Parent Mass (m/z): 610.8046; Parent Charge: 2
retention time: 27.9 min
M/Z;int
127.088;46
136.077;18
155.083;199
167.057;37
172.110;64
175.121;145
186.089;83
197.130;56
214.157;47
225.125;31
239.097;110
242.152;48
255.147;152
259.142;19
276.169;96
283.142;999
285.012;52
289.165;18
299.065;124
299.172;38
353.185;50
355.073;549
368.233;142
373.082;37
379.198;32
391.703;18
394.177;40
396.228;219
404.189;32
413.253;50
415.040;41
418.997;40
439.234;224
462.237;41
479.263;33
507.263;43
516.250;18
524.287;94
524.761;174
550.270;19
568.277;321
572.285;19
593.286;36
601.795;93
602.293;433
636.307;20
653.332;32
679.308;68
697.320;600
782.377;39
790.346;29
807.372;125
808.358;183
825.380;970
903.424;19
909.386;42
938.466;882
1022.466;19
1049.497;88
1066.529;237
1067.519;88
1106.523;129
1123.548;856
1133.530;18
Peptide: PGQLQEEYTR (very strong)
PTMs: none
Theoretical neutral mass: 1219.5833 Da
Explained intensity: 83%
Source protein: FERM, ARHGEF and pleckstrin domain-containing protein 2 (FARP2, O94887)
Organism: Homo sapiens
Observed mass: 1219.595 Da
Stretches of unproven order: none
Fragment assignments:
127.088: a2
136.077: imm Y
155.083: b2
175.121: y1
186.089: int(GQ)
214.157: int(QL-CO)
242.152: int(QL)
255.147: a3
259.142: y2-NH3
276.169: y2
283.142: b3
299.172: int(GQL)
368.233: a4
379.198: b4-NH3
396.228: b4
404.189: y6-H2O 2+
439.234: y3
507.263: b5-NH3
524.287: b5
524.761: y8-H2O 2+
550.270: y4-H2O
568.277: y4
601.795: prec-H2O 2+
602.293: prec-NH3 2+
636.307: b6-NH3
653.332: b6
679.308: y5-H2O
697.320: y5
782.377: b7
807.372: y6-H2O
808.358: y6-NH3
825.380: y6
938.466: y7
1049.497: y8-NH3
1066.529: y8
1106.523: y9-NH3
1123.548: y9

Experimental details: This sample is of Homo sapiens origin. Fragmentation was done with HCD.